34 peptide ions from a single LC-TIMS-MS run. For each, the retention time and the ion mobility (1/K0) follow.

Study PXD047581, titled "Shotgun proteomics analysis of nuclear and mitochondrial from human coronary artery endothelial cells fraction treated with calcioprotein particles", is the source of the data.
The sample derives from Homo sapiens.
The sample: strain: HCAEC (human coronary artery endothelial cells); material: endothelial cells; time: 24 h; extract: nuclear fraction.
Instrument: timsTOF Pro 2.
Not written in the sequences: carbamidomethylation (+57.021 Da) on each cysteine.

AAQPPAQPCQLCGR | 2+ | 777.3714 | 13.4 min | 1.025
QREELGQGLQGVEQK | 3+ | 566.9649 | 14.1 min | 0.863
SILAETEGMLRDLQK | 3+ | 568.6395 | 42.0 min | 0.866
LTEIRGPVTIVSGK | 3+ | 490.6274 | 23.6 min | 0.742
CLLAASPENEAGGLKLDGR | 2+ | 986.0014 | 28.4 min | 1.170
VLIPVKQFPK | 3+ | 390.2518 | 23.9 min | 0.780
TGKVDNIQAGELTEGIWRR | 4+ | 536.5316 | 27.5 min | 0.842
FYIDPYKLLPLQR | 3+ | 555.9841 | 46.6 min | 0.807
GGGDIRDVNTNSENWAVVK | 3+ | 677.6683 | 23.6 min | 0.889
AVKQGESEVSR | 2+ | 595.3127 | 6.8 min | 0.896
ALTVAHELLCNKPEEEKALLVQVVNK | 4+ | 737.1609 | 35.7 min | 0.969
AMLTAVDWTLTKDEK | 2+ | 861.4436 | 33.3 min | 1.186
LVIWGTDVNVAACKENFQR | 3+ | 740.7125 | 36.0 min | 0.980
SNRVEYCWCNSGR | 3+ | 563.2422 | 12.7 min | 0.805
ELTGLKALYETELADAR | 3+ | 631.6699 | 37.5 min | 0.854
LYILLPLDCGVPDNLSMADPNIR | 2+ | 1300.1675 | 51.8 min | 1.334
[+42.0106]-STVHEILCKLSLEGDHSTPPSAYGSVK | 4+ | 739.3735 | 40.5 min | 0.918
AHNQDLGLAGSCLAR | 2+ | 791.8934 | 17.3 min | 1.044
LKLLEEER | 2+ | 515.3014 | 14.4 min | 0.871
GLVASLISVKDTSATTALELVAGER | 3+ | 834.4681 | 48.6 min | 1.116
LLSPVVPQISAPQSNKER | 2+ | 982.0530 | 28.7 min | 1.159
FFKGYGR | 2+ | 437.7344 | 9.9 min | 0.812
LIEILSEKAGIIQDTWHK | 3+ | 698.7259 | 37.6 min | 0.962
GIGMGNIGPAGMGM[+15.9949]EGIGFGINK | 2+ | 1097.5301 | 42.3 min | 1.207
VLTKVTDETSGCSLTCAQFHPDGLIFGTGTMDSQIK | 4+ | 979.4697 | 41.2 min | 1.168
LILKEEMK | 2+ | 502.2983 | 13.3 min | 0.886
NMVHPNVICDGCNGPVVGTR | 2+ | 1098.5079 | 22.1 min | 1.209
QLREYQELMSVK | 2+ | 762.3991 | 22.8 min | 1.050
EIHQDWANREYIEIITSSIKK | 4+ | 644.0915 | 36.9 min | 0.884
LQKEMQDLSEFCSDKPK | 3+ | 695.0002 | 19.1 min | 0.952
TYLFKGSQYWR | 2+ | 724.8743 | 24.3 min | 1.028
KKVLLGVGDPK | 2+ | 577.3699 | 10.0 min | 0.931
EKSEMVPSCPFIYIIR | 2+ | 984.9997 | 42.1 min | 1.156
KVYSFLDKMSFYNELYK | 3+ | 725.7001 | 40.0 min | 0.904